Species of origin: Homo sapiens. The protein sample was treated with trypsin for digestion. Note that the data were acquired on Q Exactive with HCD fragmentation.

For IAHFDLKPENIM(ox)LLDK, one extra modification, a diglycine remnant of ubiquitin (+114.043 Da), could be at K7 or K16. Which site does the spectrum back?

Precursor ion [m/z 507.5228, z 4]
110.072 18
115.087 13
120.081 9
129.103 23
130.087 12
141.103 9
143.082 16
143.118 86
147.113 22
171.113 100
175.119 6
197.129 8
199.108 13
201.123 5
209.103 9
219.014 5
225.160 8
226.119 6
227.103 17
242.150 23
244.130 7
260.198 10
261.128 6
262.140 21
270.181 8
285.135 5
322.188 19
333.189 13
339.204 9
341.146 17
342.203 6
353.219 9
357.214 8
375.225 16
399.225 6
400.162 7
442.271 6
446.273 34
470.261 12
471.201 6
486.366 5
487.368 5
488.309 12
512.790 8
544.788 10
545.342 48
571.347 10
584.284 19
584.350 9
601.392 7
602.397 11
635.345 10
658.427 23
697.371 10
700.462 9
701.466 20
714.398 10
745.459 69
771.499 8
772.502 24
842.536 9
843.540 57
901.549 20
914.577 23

On the basis of y1 at 147.113, y2 at 262.140 and y3 at 375.225, the site that fits is K7, not K16. Localized to K7: IAHFDLK(gg)PENIM(ox)LLDK.

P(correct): 99%
Ions assigned: 110.072 immonium H | 120.081 immonium F | 129.103 y1-H2O | 130.087 y1-NH3 | 147.113 y1 | 244.130 y2-H2O | 262.140 y2 | 322.188 b3 | 357.214 y3-H2O | 375.225 y3 | 470.261 b7²⁺ | 488.309 y4 | 512.790 y9-CH4SO²⁺ | 544.788 y9²⁺ | 571.347 y5-CH4SO | 584.284 b5 | 635.345 y5 | 697.371 b6
Probable co-eluting peptide: VAAAVDLIIK/2 at m/z 506.82, with 171.113 b2 | 242.150 b3 | 260.198 y2 | 486.366 y4 | 601.392 y5 | 700.462 y6 | 771.499 y7 | 842.536 y8